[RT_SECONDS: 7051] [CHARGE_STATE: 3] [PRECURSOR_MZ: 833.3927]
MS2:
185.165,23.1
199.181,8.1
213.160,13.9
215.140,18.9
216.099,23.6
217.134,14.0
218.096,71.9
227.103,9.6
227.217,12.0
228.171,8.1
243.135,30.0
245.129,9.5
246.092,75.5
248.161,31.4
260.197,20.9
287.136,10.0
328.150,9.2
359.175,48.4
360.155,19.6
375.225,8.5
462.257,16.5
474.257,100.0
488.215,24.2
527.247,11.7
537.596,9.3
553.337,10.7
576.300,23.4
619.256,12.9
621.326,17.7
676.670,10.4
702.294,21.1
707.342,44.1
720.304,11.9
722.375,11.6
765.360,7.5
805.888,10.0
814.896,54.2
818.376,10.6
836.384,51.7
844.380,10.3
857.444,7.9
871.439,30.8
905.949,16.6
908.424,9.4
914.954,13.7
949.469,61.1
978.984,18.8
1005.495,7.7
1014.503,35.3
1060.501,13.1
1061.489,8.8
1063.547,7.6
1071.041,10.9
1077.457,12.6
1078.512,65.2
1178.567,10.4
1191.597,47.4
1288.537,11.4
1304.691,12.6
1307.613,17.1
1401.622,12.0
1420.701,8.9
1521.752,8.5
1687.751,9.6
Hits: {"NMIPFDQMTIEDLNNTFPETK": "99%"}
Modified residues: none
Chemical formula: C109H168N26O37S2
Precursor error: +2.3 ppm
From protein: ATP synthase subunit d, mitochondrial (atp5pd, Q6PC77)
Taxon: Danio rerio
Residues whose order the peaks leave open: N1-M2, P4-M8, L13-N15, P18-E19, T20-K21
Marked peaks: 218.096 is a2, 246.092 is b2, 248.161 is y2, 328.150 is int PET, 359.175 is b3, 360.155 is int PFD, 474.257 is y4, 488.215 is int PFDQ, 619.256 is int PFDQM, 621.326 is y5, 720.304 is int PFDQMT, 722.375 is y6, 1061.489 is y18-H2O++, 1063.547 is y9, 1178.567 is y10, 1307.613 is y11, 1420.701 is y12, 1521.752 is y13

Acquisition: The sample under study is from Danio rerio. Cleaved with trypsin. The spectra were recorded with HCD fragmentation.